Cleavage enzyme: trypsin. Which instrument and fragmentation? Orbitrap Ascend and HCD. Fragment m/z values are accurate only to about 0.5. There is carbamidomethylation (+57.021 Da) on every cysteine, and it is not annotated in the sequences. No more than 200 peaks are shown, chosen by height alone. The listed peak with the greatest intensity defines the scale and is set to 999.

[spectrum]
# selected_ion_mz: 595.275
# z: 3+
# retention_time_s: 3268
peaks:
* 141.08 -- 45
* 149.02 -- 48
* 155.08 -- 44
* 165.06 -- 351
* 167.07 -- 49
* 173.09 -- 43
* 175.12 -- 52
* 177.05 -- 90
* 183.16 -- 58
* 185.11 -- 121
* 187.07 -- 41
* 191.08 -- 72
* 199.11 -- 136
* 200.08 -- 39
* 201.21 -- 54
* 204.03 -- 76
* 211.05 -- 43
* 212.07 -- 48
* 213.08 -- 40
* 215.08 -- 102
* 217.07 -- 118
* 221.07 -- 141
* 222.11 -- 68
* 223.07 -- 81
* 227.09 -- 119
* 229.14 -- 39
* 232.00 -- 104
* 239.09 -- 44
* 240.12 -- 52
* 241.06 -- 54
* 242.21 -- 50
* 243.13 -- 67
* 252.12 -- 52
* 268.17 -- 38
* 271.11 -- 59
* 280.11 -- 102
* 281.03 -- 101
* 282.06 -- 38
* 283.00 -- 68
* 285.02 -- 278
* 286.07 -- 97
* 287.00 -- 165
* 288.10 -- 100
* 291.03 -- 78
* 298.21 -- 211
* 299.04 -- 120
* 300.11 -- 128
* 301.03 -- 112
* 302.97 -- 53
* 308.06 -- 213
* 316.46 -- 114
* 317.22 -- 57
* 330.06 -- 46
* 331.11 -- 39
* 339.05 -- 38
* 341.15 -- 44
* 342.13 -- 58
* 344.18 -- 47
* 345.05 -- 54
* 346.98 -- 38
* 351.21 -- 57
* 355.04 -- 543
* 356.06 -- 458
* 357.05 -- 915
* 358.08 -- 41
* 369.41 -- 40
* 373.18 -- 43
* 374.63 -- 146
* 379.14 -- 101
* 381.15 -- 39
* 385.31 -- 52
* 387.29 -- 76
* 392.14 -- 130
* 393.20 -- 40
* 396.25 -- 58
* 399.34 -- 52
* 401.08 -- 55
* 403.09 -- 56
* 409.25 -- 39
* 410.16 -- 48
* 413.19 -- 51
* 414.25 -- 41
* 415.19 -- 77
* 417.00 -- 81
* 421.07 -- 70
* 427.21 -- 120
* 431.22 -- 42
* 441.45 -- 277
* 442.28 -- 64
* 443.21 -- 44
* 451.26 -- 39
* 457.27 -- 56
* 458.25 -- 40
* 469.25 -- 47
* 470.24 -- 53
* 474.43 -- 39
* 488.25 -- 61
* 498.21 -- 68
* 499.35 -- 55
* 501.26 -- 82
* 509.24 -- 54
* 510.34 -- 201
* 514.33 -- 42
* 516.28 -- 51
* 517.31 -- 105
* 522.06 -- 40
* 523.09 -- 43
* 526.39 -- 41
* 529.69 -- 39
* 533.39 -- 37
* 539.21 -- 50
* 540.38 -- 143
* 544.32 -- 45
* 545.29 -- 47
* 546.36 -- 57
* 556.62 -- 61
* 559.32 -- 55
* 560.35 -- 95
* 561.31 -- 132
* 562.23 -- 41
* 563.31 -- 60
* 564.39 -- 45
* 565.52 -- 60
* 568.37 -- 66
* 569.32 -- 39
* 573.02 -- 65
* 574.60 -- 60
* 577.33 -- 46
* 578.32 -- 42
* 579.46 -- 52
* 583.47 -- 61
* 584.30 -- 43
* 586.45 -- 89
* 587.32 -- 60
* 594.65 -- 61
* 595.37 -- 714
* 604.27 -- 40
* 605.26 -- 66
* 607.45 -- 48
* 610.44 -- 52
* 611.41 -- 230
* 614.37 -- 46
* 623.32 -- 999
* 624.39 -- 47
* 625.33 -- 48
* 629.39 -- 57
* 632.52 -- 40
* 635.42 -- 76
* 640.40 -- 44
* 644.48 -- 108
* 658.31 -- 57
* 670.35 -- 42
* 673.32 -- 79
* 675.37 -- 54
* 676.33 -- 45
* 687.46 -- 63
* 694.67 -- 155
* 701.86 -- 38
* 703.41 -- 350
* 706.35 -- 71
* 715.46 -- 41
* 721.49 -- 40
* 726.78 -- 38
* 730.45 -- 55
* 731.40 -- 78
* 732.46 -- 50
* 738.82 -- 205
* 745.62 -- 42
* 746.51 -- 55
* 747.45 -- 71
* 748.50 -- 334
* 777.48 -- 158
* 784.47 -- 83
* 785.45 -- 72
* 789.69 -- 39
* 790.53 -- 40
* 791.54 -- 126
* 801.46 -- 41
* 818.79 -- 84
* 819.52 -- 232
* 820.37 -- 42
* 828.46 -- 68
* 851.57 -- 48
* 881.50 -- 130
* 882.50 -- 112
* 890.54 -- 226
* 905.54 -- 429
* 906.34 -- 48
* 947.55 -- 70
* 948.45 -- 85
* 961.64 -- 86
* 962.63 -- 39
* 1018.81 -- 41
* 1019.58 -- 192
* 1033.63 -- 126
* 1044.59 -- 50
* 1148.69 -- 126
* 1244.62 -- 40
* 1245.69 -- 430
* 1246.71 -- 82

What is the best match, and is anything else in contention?
FCACPEEAAHALELR[+10.0083] (prob. 0.99)

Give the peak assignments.
1245.69 = y_11; 703.41 = y_12++; 748.50 = y_6; 819.52 = y_7; 611.41 = y_5; 890.54 = y_8; 308.06 = b_2; 298.21 = y_2; 738.82 = y_13++; 510.34 = y_9++; 1019.58 = y_9; 540.38 = y_4; 1148.69 = y_10; 791.54 = b_14-H2O++; 185.11 = y_1; 427.21 = y_3; 280.11 = a_2; 379.14 = b_3; 818.79 = y_14++; 1246.71 = y_11 iso1; 351.21 = a_3; 539.21 = b_4; 820.37 = y_7 iso1

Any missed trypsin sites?
Zero.

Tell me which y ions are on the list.
y1, y2, y3, y4, y5, y6, y7, y8, y9, y10, y11, y12, y13 and y14.

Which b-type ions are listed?
b2, b3 and b4.